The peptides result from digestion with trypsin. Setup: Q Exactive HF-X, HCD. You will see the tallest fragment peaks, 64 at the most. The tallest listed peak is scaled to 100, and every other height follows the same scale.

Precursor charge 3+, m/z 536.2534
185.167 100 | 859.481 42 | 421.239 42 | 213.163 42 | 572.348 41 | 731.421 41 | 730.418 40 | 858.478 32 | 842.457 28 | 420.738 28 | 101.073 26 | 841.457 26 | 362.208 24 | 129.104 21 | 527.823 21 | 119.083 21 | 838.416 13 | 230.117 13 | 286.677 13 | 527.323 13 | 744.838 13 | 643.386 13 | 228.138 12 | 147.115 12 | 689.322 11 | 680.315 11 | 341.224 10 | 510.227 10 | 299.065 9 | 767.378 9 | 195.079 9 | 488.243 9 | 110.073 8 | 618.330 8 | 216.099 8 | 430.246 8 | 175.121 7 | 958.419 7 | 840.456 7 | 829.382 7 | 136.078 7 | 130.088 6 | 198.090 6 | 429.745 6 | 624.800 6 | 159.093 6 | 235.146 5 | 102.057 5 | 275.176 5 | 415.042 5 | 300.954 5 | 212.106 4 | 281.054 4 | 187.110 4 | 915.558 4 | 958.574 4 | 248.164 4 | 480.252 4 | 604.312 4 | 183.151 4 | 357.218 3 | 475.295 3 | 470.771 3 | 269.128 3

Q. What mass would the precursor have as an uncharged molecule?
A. The calculation (m/z − 1.00728) × 3 returns 1605.738 Da.

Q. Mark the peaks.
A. y1 = 147.115; y2 = 248.164; y3 = 362.208; y5 = 604.312; y6 = 767.378; y7 = 838.416; y8++ = 488.243; y10++ = 624.800; y11++ = 689.322; b2 = 230.117; y1-H2O = 129.104; y1-NH3 = 130.088; y11-H2O++ = 680.315; y12-NH3++ = 744.838; b2-H2O = 212.106; imm(Q) = 101.073; imm(E) = 102.057; imm(H) = 110.073; imm(Y) = 136.078; imm(W) = 159.093

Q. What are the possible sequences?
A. {"TQESWHAYQNNTK": "99%"}
Another precursor seems to contribute: IVQSAPISQK, 2+, precursor 535.82. Ions: b2 = 213.163; y2 = 275.176; b3 = 341.224; y4 = 475.295; y5 = 572.348; y6 = 643.386; y7 = 730.418; y8 = 858.478